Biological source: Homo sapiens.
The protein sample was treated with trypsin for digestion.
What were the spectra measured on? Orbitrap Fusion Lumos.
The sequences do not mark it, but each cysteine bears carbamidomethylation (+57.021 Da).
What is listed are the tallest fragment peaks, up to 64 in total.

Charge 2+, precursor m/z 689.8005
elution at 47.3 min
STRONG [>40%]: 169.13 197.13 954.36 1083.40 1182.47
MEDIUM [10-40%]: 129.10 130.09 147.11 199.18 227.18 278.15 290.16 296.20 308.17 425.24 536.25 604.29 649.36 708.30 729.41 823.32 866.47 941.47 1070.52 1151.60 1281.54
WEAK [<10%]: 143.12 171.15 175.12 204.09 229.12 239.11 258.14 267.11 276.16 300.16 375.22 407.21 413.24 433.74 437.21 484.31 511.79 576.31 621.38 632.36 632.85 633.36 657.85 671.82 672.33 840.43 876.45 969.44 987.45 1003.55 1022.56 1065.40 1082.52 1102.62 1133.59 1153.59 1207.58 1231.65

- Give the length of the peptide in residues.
  Number of residues: 12.

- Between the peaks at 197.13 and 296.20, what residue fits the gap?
  The spacing of 99.07 matches valine (V), whose residue mass is 99.07.

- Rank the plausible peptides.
  PVVEMDGDEMTR
Match probability: 0.99

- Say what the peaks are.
  169.13  a(2)
175.12  y(1)
197.13  b(2)
229.12  int. VE
296.20  b(3)
407.21  y(3)
425.24  b(4)
536.25  y(4)
708.30  y(6)
823.32  y(7)
954.36  y(8)
1065.40  y(9)-H2O
1083.40  y(9)
1182.47  y(10)
1281.54  y(11)

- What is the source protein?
  Isocitrate dehydrogenase [NADP], mitochondrial (IDH2, P48735), residues 49 to 60.

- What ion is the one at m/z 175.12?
  For m/z 175.12, the assignment is y(1): the last residue (R), charge 1+.